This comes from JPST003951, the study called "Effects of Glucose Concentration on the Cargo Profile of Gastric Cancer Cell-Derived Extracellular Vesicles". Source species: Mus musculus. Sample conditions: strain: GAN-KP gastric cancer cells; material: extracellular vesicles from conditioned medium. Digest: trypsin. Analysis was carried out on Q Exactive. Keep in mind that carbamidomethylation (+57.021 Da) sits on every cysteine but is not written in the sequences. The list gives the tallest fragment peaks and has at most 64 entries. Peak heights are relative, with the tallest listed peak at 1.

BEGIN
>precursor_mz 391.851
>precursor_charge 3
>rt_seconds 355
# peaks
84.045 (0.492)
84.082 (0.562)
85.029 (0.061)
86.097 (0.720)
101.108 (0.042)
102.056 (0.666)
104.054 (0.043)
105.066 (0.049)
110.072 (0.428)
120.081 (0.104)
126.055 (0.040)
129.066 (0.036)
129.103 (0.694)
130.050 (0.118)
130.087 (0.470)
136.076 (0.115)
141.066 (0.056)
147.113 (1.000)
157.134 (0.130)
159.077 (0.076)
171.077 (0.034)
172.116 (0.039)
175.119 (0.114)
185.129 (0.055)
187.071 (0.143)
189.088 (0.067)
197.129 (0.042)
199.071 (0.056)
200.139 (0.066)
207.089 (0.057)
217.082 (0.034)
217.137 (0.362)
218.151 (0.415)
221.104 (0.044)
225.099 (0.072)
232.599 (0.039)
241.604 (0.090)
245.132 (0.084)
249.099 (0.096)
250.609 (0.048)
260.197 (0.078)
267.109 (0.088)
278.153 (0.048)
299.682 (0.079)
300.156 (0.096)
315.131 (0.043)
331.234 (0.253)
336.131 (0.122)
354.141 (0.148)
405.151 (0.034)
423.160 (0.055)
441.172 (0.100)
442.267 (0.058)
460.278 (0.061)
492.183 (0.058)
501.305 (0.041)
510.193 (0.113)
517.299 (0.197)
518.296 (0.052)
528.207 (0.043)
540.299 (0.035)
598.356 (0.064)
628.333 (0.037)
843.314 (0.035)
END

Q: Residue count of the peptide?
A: Number of residues: 11.

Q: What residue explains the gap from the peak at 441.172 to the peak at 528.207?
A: The gap equals 87.035 and corresponds to serine (S), which has a residue mass of 87.032.

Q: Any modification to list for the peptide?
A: Modifications to report: none.

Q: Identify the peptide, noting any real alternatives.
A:
* SEHSSEGELAK 0.99

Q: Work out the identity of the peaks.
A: 84.045: E-H2O immonium | 84.082: K-NH3 immonium | 86.097: L/I immonium | 101.108: K immonium | 102.056: E immonium | 110.072: H immonium | 129.103: y1-H2O | 130.087: y1-NH3 | 147.113: y1 | 157.134: internal LA-CO | 159.077: internal EG-CO | 185.129: internal LA | 187.071: internal EG | 189.088: a2 | 199.071: b2-H2O | 200.139: y2-H2O | 207.089: internal HS-H2O | 217.082: b2 | 218.151: y2 | 225.099: internal HS | 249.099: internal EH-H2O | 267.109: internal EH | 300.156: internal GEL | 331.234: y3 | 336.131: b3-H2O | 354.141: b3 | 423.160: b4-H2O | 441.172: b4 | 442.267: y4-H2O | 460.278: y4 | 510.193: b5-H2O | 517.299: y5 | 528.207: b5 | 628.333: y6-H2O | 843.314: b8

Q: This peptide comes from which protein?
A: Basigin (Bsg, P18572), residues 229 to 239.

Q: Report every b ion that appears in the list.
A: b2, b3, b4, b5 and b8.

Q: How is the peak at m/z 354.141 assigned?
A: m/z 354.141 is assigned as b3, that is, the first 3 residues (SEH), charge 1+.